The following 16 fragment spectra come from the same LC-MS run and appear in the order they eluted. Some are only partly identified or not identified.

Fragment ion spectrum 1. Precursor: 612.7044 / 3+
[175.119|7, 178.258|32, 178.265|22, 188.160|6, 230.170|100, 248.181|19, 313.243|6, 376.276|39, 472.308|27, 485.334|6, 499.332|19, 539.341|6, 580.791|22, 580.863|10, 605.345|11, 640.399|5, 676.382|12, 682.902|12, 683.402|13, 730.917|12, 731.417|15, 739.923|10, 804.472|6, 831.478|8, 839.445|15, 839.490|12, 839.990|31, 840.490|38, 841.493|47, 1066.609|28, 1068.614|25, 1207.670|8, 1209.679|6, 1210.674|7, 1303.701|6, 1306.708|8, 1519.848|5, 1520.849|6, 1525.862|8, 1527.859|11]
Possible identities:
1) K[TMT6plex]NPAK[TMT6plex]YANDK[TMT6plex] 80%
2) [TMT6plex]-KNPAK[TMT6plex]YANDK[TMT6plex] 15%
The fragments leave the site open.
Peaks accounted for for the first candidate:
230.170 tag ion
376.276 y1+
472.308 b2+
499.332 b5++
580.863 b6++
605.345 y3+
640.399 b4+
676.382 y4+
682.902 y8++
683.402 y8++ M+1
730.917 b9++
731.417 b9++ M+1
739.923 y9++
839.445 y5+

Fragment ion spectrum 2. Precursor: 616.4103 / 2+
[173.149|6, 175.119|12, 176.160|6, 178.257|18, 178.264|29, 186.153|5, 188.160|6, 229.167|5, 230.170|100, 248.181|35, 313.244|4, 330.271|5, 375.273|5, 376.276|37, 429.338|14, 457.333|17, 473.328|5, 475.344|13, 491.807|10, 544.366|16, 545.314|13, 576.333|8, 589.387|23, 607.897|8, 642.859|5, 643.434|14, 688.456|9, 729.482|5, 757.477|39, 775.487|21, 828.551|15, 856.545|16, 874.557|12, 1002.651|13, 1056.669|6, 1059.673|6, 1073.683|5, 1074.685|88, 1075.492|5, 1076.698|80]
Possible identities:
1) K[TMT6plex]VSVNVK[TMT6plex] 90%
PTMs: a TMT 6/10/11-plex tag on K1 and a TMT 6/10/11-plex tag on K7 | Residues whose order the peaks leave open: none
Peaks accounted for:
230.170 tag ion
330.271 a1+
376.276 y1+
429.338 a2+
457.333 b2+
475.344 y2+
544.366 b3+
589.387 y3+
607.897 precursor-NH3++
643.434 b4+
688.456 y4+
729.482 a5+
757.477 b5+
775.487 y5+
828.551 a6+
856.545 b6+
874.557 y6+

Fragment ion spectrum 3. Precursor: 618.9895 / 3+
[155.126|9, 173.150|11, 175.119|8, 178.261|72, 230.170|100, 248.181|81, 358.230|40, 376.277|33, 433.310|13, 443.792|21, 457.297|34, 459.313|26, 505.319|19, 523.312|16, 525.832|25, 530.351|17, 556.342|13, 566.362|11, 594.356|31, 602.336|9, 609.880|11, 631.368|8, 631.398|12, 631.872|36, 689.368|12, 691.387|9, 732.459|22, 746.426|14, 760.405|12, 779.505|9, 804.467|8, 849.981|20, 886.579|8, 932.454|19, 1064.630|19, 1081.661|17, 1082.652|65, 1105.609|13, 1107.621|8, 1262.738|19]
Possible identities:
1) GDASK[TMT6plex]EDIDTAM[Oxidation]K[TMT6plex] 65%
Peaks accounted for:
230.170 tag ion
376.277 y1+
459.313 y2-CH4SO+
523.312 y2+
530.351 y3-CH4SO+
594.356 y3+
631.398 y4-CH4SO+
746.426 y5-CH4SO+
932.454 b7+

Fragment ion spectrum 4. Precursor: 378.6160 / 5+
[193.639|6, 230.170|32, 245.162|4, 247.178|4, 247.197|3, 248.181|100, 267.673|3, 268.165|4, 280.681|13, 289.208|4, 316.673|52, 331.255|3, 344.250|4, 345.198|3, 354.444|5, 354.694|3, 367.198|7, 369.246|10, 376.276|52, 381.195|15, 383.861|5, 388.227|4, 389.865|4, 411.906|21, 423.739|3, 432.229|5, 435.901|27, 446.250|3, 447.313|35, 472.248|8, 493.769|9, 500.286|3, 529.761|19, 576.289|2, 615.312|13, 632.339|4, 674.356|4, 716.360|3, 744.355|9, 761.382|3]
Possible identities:
1) [TMT6plex]-RMDEPVRAEQAK[TMT6plex] via the M+1 peak 99%
PTMs: a TMT 6/10/11-plex tag on the N-terminus and a TMT 6/10/11-plex tag on K12 | Residues whose order the peaks leave open: M2-D3, P5-R7, A8-Q10
Peaks accounted for:
193.639 b1++
230.170 tag ion
316.673 b3++
376.276 y1+
381.195 b4++
388.227 y5++
447.313 y2+
500.286 b2-NH3+
615.312 b3-NH3+
632.339 b3+
744.355 b4-NH3+
761.382 b4+

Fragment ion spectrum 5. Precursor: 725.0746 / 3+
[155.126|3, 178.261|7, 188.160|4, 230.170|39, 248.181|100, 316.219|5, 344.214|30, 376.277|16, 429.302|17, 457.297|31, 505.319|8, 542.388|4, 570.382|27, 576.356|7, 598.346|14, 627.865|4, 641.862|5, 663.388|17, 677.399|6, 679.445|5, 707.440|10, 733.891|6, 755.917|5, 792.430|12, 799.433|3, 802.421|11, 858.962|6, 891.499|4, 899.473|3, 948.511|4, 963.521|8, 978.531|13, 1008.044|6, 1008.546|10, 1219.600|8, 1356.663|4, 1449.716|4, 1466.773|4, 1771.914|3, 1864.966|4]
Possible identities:
1) [TMT6plex]-QVLHSSLETSAQSEAK[TMT6plex] 35%
Peaks accounted for:
376.277 y1+
429.302 a2+
457.297 b2+
542.388 a3+
570.382 b3+
576.356 y3+
663.388 y4+
707.440 b4+
733.891 y12++
755.917 b12++
799.433 b13++
802.421 y13++
858.962 y14++
899.473 b15++
1466.773 y12+

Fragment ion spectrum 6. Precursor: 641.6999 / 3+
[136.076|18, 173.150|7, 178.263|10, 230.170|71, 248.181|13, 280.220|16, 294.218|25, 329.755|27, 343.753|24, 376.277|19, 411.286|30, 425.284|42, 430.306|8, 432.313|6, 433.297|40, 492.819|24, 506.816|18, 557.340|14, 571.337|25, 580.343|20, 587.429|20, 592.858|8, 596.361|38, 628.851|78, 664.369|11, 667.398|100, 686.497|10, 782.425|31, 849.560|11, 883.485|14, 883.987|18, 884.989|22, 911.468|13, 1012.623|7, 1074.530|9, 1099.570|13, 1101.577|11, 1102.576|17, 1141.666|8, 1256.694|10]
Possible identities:
1) [TMT6plex]-K[TMT6plex]VYYEN[Deamidated]AYGK[TMT6plex] 99%
PTMs: a TMT 6/10/11-plex tag on the N-terminus, a TMT 6/10/11-plex tag on K1, deamidation on N6 and a TMT 6/10/11-plex tag on K10 | Residues whose order the peaks leave open: none
Peaks accounted for:
136.076 imm(Y)
230.170 tag ion
294.218 b1++
343.753 b2++
376.277 y1+
425.284 b3++
433.297 y2+
506.816 b4++
571.337 b5++
587.429 b1+
596.361 y3+
628.851 b6++
664.369 b7++
667.398 y4+
686.497 b2+
782.425 y5+
849.560 b3+
911.468 y6+
1012.623 b4+
1074.530 y7+
1141.666 b5+
1256.694 b6+

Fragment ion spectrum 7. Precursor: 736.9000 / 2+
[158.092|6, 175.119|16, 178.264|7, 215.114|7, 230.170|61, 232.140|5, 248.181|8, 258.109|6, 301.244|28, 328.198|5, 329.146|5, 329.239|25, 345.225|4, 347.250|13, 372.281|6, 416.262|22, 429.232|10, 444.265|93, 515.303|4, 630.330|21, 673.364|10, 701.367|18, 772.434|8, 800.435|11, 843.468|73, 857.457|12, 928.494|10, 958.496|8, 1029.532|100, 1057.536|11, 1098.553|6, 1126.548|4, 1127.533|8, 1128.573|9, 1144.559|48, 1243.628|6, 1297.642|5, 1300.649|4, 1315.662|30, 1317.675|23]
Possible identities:
1) [TMT6plex]-VN[Deamidated]ADAVGAEALGR 99%
PTMs: a TMT 6/10/11-plex tag on the N-terminus and deamidation on N2 | Residues whose order the peaks leave open: none
Peaks accounted for:
158.092 y1-NH3+
175.119 y1+
215.114 y2-NH3+
230.170 tag ion
232.140 y2+
258.109 int(ADA)
301.244 a1+
328.198 y3-NH3+
329.146 int(GAEA)
329.239 b1+
345.225 y3+
416.262 y4+
444.265 b2+
515.303 b3+
630.330 b4+
673.364 y7+
701.367 b5+
772.434 y8+
800.435 b6+
843.468 y9+
857.457 b7+
928.494 b8+
958.496 y10+
1029.532 y11+
1057.536 b9+
1126.548 y12-H2O+
1127.533 y12-NH3+
1128.573 b10+
1144.559 y12+

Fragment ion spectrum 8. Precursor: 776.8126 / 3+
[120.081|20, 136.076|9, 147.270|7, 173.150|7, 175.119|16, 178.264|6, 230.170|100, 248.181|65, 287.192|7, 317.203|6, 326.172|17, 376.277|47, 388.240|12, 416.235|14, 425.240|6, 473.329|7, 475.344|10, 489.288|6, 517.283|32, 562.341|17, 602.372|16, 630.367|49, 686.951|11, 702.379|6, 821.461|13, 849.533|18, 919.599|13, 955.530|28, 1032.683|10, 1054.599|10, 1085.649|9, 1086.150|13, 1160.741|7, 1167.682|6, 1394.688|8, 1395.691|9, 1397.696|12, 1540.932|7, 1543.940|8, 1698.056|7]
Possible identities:
1) [TMT6plex]-GETIPLDVLQIK[TMT6plex]GEK[TMT6plex] via the M+1 peak 99%
PTMs: a TMT 6/10/11-plex tag on the N-terminus, a TMT 6/10/11-plex tag on K12 and a TMT 6/10/11-plex tag on K15 | Residues whose order the peaks leave open: P5-D7, G13-E14
Peaks accounted for:
230.170 tag ion
287.192 b1+
326.172 int(PLD)
376.277 y1+
388.240 a2+
416.235 b2+
425.240 int(PLDV)
489.288 a3+
517.283 b3+
562.341 y3+
602.372 a4+
630.367 b4+
686.951 y8++
849.533 y11++
919.599 y4+
955.530 b7+
1032.683 y5+
1054.599 b8+
1160.741 y6+
1167.682 b9+
1698.056 y11+

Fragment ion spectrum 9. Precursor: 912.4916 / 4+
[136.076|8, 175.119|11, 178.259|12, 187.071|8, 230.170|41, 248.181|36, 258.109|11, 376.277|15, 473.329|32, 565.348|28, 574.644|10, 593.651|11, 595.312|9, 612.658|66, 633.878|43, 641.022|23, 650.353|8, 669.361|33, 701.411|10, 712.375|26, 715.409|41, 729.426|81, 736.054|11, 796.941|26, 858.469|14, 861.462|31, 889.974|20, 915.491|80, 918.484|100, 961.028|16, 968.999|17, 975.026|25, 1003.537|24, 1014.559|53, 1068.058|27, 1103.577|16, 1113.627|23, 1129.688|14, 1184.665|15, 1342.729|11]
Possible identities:
1) [TMT6plex]-FSMPGFK[TMT6plex]AEGPEVDVNLPQADIEVSGPK[TMT6plex] via the M+1 peak 55%
Peaks accounted for:
230.170 tag ion
376.277 y1+
473.329 y2+
595.312 b3+
918.484 b13++

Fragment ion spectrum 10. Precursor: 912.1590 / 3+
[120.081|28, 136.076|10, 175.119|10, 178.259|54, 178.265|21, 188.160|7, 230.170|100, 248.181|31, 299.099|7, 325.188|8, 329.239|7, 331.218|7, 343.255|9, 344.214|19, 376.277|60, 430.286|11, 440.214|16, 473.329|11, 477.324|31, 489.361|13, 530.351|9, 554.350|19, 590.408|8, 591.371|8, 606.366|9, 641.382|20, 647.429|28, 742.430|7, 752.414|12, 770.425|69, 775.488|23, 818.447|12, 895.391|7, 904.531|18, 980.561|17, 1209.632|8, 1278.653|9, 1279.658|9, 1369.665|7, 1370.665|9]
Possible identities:
1) [TMT6plex]-NPLSEPLNDC[Carbamidomethyl]IFTVEGAGLTK[TMT6plex] via the M+1 peak 99%
PTMs: a TMT 6/10/11-plex tag on the N-terminus, carbamidomethylation on C10 and a TMT 6/10/11-plex tag on K21 | Residues whose order the peaks leave open: P2-L3, P6-L7, N8-D9, I11-V14, G16-A17
Peaks accounted for:
120.081 imm(F)
230.170 tag ion
325.188 int(PLN)
344.214 b1+
376.277 y1+
440.214 int(PLND)
477.324 y2+
554.350 b3+
590.408 y3+
641.382 b4+
647.429 y4+
742.430 a5+
752.414 b5-H2O+
770.425 b5+
775.488 y6+
904.531 y7+
980.561 b7+
1209.632 b9+
1369.665 b10+
1370.665 b10+ M+1

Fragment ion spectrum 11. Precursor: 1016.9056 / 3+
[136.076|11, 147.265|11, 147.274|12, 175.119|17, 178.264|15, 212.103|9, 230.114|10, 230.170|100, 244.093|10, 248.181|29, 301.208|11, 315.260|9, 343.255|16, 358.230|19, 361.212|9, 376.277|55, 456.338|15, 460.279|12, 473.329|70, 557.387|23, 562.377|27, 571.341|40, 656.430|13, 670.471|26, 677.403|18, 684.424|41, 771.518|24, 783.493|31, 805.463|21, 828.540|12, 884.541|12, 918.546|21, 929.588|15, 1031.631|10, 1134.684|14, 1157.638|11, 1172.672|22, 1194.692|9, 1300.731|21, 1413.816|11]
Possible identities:
1) [TMT6plex]-IITITGTQDQIQNAQYLLQN[Deamidated]SVK[TMT6plex] 99%
PTMs: a TMT 6/10/11-plex tag on the N-terminus, deamidation on N20 and a TMT 6/10/11-plex tag on K23 | Residues whose order the peaks leave open: Q8-D9, Q12-Q15, S21-V22
Peaks accounted for:
136.076 imm(Y)
212.103 int(TQ-H2O)
230.114 int(TQ)
230.170 tag ion
244.093 int(QD)
315.260 a1+
343.255 b1+
376.277 y1+
456.338 b2+
557.387 b3+
562.377 y3+
670.471 b4+
677.403 y4+
771.518 b5+
805.463 y5+
828.540 b6+
918.546 y6+
929.588 b7+
1031.631 y7+
1172.672 b9+
1194.692 y8+
1300.731 b10+
1413.816 b11+

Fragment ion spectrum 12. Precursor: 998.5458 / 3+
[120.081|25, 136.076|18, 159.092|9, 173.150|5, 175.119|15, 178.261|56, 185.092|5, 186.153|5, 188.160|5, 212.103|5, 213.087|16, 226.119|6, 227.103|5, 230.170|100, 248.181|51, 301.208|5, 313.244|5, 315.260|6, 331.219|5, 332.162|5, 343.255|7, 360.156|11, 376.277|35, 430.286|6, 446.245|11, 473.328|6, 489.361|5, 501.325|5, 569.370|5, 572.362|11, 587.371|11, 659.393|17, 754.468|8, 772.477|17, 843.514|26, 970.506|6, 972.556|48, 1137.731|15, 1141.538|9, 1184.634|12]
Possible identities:
1) [TMT6plex]-TN[Deamidated]FFGTQDVC[Carbamidomethyl]TELLPLIK[TMT6plex]PQGR 60%
Peaks accounted for:
120.081 imm(F)
175.119 y1+
230.170 tag ion
331.219 b1+
446.245 b2+
569.370 y8++
1137.731 y8+
1141.538 b8+

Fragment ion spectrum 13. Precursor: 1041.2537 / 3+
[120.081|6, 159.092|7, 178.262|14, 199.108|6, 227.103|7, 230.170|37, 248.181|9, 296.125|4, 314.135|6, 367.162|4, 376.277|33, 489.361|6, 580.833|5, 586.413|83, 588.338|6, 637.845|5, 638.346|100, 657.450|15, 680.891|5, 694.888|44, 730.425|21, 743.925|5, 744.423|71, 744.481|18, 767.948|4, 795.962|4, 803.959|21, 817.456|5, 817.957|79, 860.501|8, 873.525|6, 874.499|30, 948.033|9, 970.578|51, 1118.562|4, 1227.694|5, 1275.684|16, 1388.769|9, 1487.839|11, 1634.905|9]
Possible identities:
1) [TMT6plex]-ESK[Succinyl]K[TMT6plex]EDLVFIFWAPESAPLK[TMT6plex] 75%
Peaks accounted for:
120.081 imm(F)
159.092 imm(W)
199.108 int(PE-CO)
227.103 int(PE)
230.170 tag ion
296.125 int(PES-H2O)
314.135 int(PES)
376.277 y1+
489.361 y2+
580.833 b5++
586.413 y3+
638.346 b6++
657.450 y4+
694.888 b7++
744.423 b8++
744.481 y5+
817.957 b9++
873.525 y6+
874.499 b10++
948.033 b11++
970.578 y7+
1227.694 y9+
1275.684 b6+
1388.769 b7+
1487.839 b8+
1634.905 b9+

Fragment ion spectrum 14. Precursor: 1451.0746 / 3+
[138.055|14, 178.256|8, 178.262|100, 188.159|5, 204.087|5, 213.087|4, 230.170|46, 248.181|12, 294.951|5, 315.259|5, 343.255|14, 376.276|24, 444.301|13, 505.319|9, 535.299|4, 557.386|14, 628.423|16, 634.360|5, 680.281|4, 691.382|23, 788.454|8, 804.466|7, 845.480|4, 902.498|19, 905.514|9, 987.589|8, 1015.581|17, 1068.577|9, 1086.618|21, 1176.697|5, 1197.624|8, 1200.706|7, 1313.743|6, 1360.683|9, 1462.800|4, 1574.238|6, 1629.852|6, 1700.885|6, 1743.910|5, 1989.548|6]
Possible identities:
1) [TMT6plex]-LTLAC[Carbamidomethyl]GGIALNSLDDLNPDC[Carbamidomethyl]LGHAGLVYEYTLGEEK[TMT6plex] via the M+1 peak 98%
PTMs: a TMT 6/10/11-plex tag on the N-terminus, carbamidomethylation on C5, carbamidomethylation on C20 and a TMT 6/10/11-plex tag on K36 | Residues whose order the peaks leave open: L10-N11, S12-D15, L16-H23, G25-V27
Peaks accounted for:
213.087 int(PD)
230.170 tag ion
315.259 a1+
343.255 b1+
376.276 y1+
444.301 b2+
505.319 y2+
557.386 b3+
628.423 b4+
634.360 y3+
680.281 int(PDC[Carbamidomethyl]LGH)
691.382 y4+
788.454 b5+
804.466 y5+
845.480 b6+
902.498 b7+
905.514 y6+
987.589 a8+
1015.581 b8+
1068.577 y7+
1086.618 b9+
1197.624 y8+
1313.743 b11+
1360.683 y9+
1629.852 y12+
1700.885 y13+
1743.910 b15+

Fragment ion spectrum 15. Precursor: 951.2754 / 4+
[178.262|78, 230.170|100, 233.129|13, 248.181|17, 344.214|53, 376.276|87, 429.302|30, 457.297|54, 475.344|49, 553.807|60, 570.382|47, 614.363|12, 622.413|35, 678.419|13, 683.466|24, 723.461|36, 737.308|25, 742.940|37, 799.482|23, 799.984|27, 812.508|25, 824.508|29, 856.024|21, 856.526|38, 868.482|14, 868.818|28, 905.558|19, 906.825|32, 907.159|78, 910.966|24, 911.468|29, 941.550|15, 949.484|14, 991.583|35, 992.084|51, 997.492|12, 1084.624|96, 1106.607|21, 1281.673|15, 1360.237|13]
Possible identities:
1) [TMT6plex]-NIILEEGK[TMT6plex]EILVGDVGQTVDDPYTTFVK[TMT6plex], carrying a sodium ion in place of a proton (+21.982 Da) at an undetermined site 90%
Peaks accounted for:
230.170 tag ion
344.214 b1+
376.276 y1+
429.302 a2+
457.297 b2+
475.344 y2+
570.382 b3+
622.413 y3+
678.419 b8++
683.466 b4+
723.461 y4+
742.940 b9++
799.482 b10++
799.984 b10++ M+1
812.508 b5+
824.508 y5+
856.024 b11++
856.526 b11++ M+1
905.558 b12++
910.966 y14++
911.468 y14++ M+1
941.550 b6+
991.583 b14++
992.084 b14++ M+1
1084.624 y7+

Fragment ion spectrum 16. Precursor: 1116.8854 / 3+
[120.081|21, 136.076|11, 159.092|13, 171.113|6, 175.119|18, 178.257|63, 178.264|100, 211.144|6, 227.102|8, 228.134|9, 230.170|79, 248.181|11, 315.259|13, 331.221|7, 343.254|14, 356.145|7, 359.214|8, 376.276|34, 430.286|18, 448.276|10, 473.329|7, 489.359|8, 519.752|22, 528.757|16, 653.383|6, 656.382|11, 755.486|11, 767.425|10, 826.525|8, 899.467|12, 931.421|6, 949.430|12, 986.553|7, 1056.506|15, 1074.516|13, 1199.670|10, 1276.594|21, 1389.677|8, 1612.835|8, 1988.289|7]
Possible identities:
1) [TMT6plex]-SLPEDDTSMAILSMLQDMNFINNYK[TMT6plex] 90%
PTMs: a TMT 6/10/11-plex tag on the N-terminus and a TMT 6/10/11-plex tag on K25 | Residues whose order the peaks leave open: S1-L2, P3-E4, D5-S8, M9-A10, L12-I21, N23-Y24
Peaks accounted for:
120.081 imm(F)
136.076 imm(Y)
230.170 tag ion
376.276 y1+
430.286 b2+
653.383 y3+
656.382 b4+
767.425 y4+
1056.506 b8-H2O+
1074.516 b8+
1276.594 b10+
1389.677 b11+

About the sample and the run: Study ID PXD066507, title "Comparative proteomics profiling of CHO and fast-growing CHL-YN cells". Sample from Cricetulus griseus. enzyme=trypsin. The spectra come from Orbitrap Fusion Lumos, and fragmentation was by HCD.